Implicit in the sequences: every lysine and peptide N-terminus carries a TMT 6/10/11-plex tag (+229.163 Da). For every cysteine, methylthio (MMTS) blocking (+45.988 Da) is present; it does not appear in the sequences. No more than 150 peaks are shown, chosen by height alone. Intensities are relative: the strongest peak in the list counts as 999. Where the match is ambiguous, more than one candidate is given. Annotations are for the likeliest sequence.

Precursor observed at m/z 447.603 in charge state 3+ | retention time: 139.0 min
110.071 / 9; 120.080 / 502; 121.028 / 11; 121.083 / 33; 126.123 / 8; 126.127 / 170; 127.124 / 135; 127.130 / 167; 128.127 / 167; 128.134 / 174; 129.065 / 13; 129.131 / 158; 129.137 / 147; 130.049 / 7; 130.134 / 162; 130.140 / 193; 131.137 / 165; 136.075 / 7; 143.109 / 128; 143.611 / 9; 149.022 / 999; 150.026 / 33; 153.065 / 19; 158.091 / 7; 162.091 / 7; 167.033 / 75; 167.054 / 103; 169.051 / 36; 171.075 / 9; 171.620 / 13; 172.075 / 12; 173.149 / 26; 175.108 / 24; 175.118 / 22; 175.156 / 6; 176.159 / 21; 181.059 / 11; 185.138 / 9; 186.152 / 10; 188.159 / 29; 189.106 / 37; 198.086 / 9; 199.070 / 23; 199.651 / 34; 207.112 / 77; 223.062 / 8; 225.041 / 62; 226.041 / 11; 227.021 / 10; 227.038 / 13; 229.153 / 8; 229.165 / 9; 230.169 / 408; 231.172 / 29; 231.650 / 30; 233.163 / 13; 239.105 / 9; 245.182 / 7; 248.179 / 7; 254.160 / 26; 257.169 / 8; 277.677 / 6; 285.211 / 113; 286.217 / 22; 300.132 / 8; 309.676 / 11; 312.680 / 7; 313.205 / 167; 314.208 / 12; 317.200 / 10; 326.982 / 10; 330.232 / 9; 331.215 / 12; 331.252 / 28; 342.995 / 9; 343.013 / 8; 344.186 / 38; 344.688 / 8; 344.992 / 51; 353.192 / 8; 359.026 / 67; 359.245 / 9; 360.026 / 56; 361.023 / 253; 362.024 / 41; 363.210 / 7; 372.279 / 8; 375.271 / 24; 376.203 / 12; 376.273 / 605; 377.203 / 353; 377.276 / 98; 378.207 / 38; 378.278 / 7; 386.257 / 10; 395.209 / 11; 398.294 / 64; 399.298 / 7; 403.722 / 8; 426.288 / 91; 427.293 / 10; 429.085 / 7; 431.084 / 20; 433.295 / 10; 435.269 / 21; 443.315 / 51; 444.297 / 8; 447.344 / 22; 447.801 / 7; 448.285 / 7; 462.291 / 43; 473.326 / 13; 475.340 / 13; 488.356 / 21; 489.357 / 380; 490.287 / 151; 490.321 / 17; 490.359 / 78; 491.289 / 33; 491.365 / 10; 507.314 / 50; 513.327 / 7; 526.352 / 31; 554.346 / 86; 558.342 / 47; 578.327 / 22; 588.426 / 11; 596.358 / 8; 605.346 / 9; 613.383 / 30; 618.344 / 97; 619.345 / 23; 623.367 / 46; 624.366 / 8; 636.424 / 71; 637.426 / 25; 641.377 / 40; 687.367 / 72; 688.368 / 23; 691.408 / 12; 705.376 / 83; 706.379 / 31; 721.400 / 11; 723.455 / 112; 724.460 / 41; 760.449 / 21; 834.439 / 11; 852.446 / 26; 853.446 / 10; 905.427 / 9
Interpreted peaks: y1 +K (376.273) | y2 +I (489.357) | y2^2 (245.182) | y3 +F (636.424) | y4 +S (723.455) | b1 +M[Oxidation] (377.203) | b2 +L (490.287) | b3 +Q (618.344) | b4 +S (705.376) | b5 +F (852.446) | y1-NH3 (359.245) | b2-CH4SO (426.288) | b3-CH4SO (554.346) | b4-CH4SO (641.377) | b4-H2O (687.367) | b5-H2O (834.439) | a2 (462.291) | imm F (120.080) | cleaved tag (230.169) | reporter (126.123) | reporter (126.127) | reporter (127.124) | reporter (127.130) | reporter (128.127) | reporter (128.134) | reporter (129.131) | reporter (129.137) | reporter (130.134) | reporter (130.140) | reporter (131.137) | imm F iso1 (121.083) | cleaved tag iso1 (231.172) | y1 iso1 (377.276) | b1 iso1 (378.207) | y1 iso2 (378.278) | b2-CH4SO iso1 (427.293) | y2 iso1 (490.359) | b2 iso1 (491.289) | y2 iso2 (491.365) | b3 iso1 (619.345) | y3 iso1 (637.426) | b4-H2O iso1 (688.368) | b4 iso1 (706.379) | y4 iso1 (724.460) | b5 iso1 (853.446)
Hits:
- M[Oxidation]LQSFIK (confidence 0.99)
Modifications: oxidation on M1; Elemental formula: C56[13C]8H107N11[15N]2O15S; Explained intensity: 59%; Bond coverage: 6 of 6; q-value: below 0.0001; Neutral mass: 1339.787 Da; Residues whose order the peaks leave open: none

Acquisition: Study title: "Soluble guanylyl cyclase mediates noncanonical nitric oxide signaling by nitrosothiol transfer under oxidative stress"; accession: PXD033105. The study covers Mus musculus and Rattus norvegicus. Protease for the digest: trypsin. Instrument of acquisition: Q Exactive HF.